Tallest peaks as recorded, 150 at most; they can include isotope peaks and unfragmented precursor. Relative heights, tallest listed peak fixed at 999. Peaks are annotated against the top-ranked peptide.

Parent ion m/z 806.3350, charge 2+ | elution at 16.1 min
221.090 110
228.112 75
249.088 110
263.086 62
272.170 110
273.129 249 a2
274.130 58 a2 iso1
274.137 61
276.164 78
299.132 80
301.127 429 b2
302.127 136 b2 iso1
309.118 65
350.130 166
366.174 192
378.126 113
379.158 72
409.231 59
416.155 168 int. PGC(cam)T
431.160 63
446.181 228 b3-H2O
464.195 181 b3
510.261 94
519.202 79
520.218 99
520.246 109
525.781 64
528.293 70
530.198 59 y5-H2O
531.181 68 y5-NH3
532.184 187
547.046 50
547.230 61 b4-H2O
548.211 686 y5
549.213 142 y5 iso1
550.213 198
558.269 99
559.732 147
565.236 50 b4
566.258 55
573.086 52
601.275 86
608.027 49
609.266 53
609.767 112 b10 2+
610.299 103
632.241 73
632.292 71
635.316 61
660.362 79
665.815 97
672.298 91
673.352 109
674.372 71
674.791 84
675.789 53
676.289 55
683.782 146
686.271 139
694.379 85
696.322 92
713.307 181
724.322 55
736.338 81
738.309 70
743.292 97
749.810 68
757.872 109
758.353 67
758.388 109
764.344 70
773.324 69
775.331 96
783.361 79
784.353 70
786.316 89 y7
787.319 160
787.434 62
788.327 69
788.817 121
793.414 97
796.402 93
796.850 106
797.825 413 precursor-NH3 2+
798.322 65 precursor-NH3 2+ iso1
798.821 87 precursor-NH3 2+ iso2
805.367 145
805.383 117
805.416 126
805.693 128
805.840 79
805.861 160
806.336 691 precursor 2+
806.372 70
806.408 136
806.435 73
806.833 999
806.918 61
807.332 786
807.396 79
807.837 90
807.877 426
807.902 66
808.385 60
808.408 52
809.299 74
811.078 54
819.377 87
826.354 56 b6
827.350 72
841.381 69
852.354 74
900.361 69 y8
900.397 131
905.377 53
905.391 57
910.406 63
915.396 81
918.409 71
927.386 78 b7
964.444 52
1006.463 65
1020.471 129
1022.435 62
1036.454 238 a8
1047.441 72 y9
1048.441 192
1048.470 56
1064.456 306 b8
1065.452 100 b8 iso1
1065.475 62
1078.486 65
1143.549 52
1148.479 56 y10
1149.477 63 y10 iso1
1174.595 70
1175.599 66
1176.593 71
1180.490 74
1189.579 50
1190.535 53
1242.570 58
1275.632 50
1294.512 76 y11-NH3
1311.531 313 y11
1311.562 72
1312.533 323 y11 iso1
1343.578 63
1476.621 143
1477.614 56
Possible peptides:
  HYYTFNTHPGC(cam)TN (confidence 99%)
PTMs: carbamidomethylation on C11
Calculated mass: 1610.6572 Da
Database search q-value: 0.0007
Measured neutral mass: 1610.655 Da
Cleavage: one end was not made by the enzyme
Residues whose order the peaks leave open: H1-Y2, P9-G10, C11-N13

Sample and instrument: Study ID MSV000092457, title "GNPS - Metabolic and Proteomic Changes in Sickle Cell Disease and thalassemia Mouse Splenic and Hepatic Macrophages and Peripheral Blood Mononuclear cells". The sample under study is from Mus musculus. Conditions of this sample: material: spleen macrophages; health: beta-thalassemia; genotype: Hbbth3/+ (heterozygous beta1/beta2 globin deletion). Protease: trypsin. Spectrometer: timsTOF Pro 2.